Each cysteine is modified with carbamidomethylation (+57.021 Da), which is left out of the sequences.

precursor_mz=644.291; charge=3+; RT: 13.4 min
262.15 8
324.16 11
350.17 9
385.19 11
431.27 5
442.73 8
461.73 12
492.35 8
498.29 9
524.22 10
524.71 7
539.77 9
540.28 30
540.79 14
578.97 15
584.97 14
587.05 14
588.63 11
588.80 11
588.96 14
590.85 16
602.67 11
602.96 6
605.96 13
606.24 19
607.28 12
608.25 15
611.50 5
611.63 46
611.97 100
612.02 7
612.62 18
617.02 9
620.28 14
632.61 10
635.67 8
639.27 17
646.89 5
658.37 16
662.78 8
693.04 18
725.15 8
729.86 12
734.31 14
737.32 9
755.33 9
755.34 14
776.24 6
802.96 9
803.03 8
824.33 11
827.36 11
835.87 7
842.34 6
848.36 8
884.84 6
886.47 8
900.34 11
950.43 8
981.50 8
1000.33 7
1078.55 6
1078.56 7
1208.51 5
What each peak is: {"y2 +SR": 262.15, "y8^2": 442.73, "y9 +P": 981.50, "y10 +P": 1078.55, "y10^2": 539.77, "b8^2": 524.22, "y7-H2O^2": 385.19, "b6-H3PO4": 755.34, "b11-H2O^2": 662.78, "precursor-H3PO4^3": 611.63, "precursor-H3PO4^3 M+1": 611.97}
Peptide candidates:
1. RKHS[Phospho]PS[Phospho]PPPPTPTESR (probable, 90%)
Calculated mass: 1929.8499 Da
Matched intensity: 28%
Backbone bonds with an ion: 4 of 15
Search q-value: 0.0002
Source protein: SWI/SNF complex subunit SMARCC1 (SMARCC1, Q92922)
Location: 325-340
Species: Homo sapiens
Measured neutral mass: 1929.851 Da

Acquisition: Species of origin: Homo sapiens. Experimental condition: strain: HEK293T; material: cell lysate; extract: TiO2 phosphopeptide enrichment; genotype: GFP only (control). Proteolytic enzyme: trypsin.